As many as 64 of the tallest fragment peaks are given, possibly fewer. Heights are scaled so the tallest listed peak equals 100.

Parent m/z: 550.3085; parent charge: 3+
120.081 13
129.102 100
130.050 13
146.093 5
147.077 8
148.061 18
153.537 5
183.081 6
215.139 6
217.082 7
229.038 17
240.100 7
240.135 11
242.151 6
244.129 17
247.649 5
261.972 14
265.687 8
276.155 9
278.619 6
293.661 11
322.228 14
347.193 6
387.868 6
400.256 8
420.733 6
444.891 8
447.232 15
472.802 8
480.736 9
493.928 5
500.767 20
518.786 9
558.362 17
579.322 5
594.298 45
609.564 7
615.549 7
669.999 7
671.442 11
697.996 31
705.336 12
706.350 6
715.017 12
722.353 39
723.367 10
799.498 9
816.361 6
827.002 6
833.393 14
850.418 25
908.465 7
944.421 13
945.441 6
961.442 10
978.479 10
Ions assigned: immonium F = 120.081, b2++ = 129.102, int(TI) = 215.139, int(LQ) = 242.151, b7++ = 400.256, y4 = 447.232, y8-H2O++ = 480.736, b5 = 558.362, y5 = 594.298, b6 = 671.442, y6-NH3 = 705.336, y6 = 722.353, b7 = 799.498, y7-NH3 = 833.393, y7 = 850.418, y8-NH3 = 961.442, y8 = 978.479
Best match: KKSTILQQQFNRTG
Conf.: secure
Modifications: none; Calculated monoisotopic mass: 1647.9057 Da; Error: -1.2 ppm; Matched intensity: 48%; Backbone bonds with an ion: 7 of 13; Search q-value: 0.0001; Source protein: Talin-2 (TLN2, Q9Y4G6); Taxon: Homo sapiens; Stretches of unproven order: S3-I5, N11-G14

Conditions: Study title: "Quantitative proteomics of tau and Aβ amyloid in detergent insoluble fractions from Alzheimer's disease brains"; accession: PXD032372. Taxon: Homo sapiens. Sarkosyl-insoluble pellets from frontal cortex of Alzheimer's disease brains were analysed by quantitative proteomics to measure amyloid-beta and tau peptides and their modifications. All runs are from AD brains; there is no control group. The sample: material: frontal cortex; clinical group: Alzheimer's disease. Digestion of the proteins employed Lys-N. The fragmentation method was HCD, and the measurements were made on Orbitrap Eclipse.